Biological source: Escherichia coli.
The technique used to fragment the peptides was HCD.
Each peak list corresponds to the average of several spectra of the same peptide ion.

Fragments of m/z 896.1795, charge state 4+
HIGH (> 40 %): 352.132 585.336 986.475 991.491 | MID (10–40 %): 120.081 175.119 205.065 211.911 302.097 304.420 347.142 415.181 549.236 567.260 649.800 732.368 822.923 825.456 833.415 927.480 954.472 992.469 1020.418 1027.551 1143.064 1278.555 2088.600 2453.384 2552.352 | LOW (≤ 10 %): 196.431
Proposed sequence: M[Oxidation]GFIEDVETIM[Oxidation]AQIPEGHQTALFSATM[Oxidation]PEAIR
Confidence in the match: 90%
PTMs: oxidation on M1, oxidation on M11 and oxidation on M27
Calculated monoisotopic mass: 3580.6888 Da
Cleavages seen: 8 of 31
Source protein: ATP-dependent RNA helicase DeaD (deaD, P0A9P6)
Protein's organism: Escherichia coli
Residues whose order the peaks leave open: M1-G2, I4-I14, P15-F23, S24-A25, P28-I31
Fragment ions:
y5: 585.336
y18^2: 986.475
y9: 991.491
b3: 352.132
Imm-F: 120.081
b9-H2O: 1020.418
y18-CH4SO^2: 954.472
y6: 732.368
internal M[Oxidation]AQ: 347.142
y1: 175.119
b2: 205.065
y9-CH4SO: 927.480
internal PEGHQ: 549.236
y7: 833.415